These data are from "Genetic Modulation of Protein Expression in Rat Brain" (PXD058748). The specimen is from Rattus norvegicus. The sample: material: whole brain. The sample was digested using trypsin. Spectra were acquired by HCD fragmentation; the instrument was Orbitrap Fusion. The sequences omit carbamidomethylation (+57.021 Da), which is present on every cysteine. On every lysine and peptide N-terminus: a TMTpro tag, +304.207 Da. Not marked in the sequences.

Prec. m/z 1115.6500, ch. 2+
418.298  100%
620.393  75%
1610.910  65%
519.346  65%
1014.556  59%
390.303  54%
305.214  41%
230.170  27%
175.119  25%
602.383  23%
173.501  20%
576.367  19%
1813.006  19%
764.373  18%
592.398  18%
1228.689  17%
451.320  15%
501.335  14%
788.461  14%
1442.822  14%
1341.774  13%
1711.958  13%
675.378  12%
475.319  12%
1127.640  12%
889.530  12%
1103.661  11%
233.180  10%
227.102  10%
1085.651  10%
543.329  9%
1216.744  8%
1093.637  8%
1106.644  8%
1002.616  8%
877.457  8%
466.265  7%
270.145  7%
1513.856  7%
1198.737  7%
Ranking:
#1 LTTPATLTLPEIAASGLTR, 99%
Precursor mass error: -2.3 ppm | Share of listed intensity explained: 81% | Cleavages seen: 11 of 18 | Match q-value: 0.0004 | Residues the ladder does not order: A5-T6, P10-E11, A13-T18
Peak annotations:
175.12,y1
227.10,internal-PE
270.15,internal-TPA
305.21,tag ion
390.30,a1
418.30,b1
501.34,b2-H2O
519.35,b2
592.40,a3
602.38,b3-H2O
620.39,b3
675.38,y7
788.46,y8
889.53,b6
1002.62,b7
1014.56,y10
1085.65,b8-H2O
1103.66,b8
1106.64,parent-H2O 2+
1127.64,y11
1198.74,b9-H2O
1216.74,b9
1228.69,y12
1341.77,y13
1513.86,y15
1610.91,y16
1711.96,y17
1813.01,y18